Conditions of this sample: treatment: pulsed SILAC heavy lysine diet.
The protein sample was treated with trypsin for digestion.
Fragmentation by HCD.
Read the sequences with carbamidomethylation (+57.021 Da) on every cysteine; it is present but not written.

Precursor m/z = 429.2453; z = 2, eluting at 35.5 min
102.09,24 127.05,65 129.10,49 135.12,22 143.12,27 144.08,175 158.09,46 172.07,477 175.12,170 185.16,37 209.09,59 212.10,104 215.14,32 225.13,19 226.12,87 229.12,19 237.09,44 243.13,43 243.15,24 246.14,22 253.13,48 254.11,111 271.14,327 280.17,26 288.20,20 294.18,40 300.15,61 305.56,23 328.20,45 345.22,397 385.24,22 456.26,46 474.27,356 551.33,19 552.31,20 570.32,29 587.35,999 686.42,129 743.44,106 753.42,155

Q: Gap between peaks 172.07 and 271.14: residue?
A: Subtraction gives 99.07, which matches the residue mass of valine (V) (99.07).

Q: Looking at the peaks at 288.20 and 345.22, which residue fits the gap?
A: The spacing comes out at 57.02. That corresponds to glycine (G), residue mass 57.02.

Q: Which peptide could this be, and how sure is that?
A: NGVLEGIR (99%)

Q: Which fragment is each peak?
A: 144.08: a2, 158.09: y1-NH3, 172.07: b2, 175.12: y1, 215.14: LE-CO internal, 243.13: LE internal, 243.15: a3, 253.13: b3-H2O, 254.11: b3-NH3, 271.14: b3, 288.20: y2, 294.18: y5^2+, 300.15: LEG internal, 328.20: y3-NH3, 345.22: y3, 456.26: y4-H2O, 474.27: y4, 570.32: y5-NH3, 587.35: y5, 686.42: y6, 743.44: y7

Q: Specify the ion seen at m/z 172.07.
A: m/z: 172.07 | Ion: b2 | Description: the first 2 residues (NG), charge 1+

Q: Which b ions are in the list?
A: b2 and b3.

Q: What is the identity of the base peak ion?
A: mz=587.35; ion=y5; description=the last 5 residues (LEGIR), charge 1+